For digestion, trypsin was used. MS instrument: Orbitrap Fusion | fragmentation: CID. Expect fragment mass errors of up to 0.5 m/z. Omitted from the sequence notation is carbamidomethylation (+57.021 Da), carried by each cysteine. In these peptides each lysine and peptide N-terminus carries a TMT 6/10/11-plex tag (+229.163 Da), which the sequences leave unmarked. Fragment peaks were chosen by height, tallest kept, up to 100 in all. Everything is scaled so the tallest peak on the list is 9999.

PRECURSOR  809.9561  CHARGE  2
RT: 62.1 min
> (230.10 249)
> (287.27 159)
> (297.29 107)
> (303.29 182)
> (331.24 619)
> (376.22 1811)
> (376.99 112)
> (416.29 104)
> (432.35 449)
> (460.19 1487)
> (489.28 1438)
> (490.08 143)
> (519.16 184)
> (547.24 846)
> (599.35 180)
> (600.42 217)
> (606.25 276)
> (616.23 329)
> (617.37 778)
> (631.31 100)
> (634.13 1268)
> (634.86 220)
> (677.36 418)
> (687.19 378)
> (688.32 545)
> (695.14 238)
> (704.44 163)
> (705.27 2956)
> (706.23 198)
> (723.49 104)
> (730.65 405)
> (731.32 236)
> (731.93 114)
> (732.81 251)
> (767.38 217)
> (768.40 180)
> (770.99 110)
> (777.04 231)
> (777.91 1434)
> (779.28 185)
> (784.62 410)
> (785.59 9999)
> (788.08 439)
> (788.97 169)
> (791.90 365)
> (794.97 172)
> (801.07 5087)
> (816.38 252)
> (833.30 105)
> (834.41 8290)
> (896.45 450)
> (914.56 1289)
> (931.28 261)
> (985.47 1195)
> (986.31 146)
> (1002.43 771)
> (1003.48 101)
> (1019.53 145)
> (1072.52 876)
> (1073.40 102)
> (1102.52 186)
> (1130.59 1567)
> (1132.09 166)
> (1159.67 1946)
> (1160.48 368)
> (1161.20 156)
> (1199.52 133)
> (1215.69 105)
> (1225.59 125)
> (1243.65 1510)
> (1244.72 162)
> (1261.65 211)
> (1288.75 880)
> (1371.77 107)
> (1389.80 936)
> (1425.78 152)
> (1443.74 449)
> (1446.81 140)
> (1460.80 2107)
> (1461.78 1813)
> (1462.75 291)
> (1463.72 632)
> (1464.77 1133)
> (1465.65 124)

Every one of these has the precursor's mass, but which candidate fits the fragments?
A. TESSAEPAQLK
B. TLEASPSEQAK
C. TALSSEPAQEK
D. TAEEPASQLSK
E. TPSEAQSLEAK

Choice A, TESSAEPAQLK.

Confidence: very strong
Fragment annotation:
* 331.24 = b(1)
* 376.22 = y(1)
* 432.35 = a(2)
* 460.19 = b(2)
* 489.28 = y(2)
* 490.08 = y(2) isotope
* 547.24 = b(3)
* 600.42 = y(3)-NH3
* 606.25 = a(4)
* 616.23 = b(4)-H2O
* 617.37 = y(3)
* 634.13 = b(4)
* 677.36 = a(5)
* 687.19 = b(5)-H2O
* 688.32 = y(4)
* 705.27 = b(5)
* 706.23 = b(5) isotope
* 767.38 = y(5)-H2O
* 785.59 = y(5)
* 801.07 = precursor-H2O++
* 816.38 = b(6)-H2O
* 834.41 = b(6)
* 896.45 = y(6)-H2O
* 914.56 = y(6)
* 931.28 = b(7)
* 985.47 = y(7)
* 986.31 = y(7) isotope
* 1002.43 = b(8)
* 1003.48 = b(8) isotope
* 1072.52 = y(8)
* 1073.40 = y(8) isotope
* 1130.59 = b(9)
* 1159.67 = y(9)
* 1160.48 = y(9) isotope
* 1243.65 = b(10)
* 1244.72 = b(10) isotope
* 1288.75 = y(10)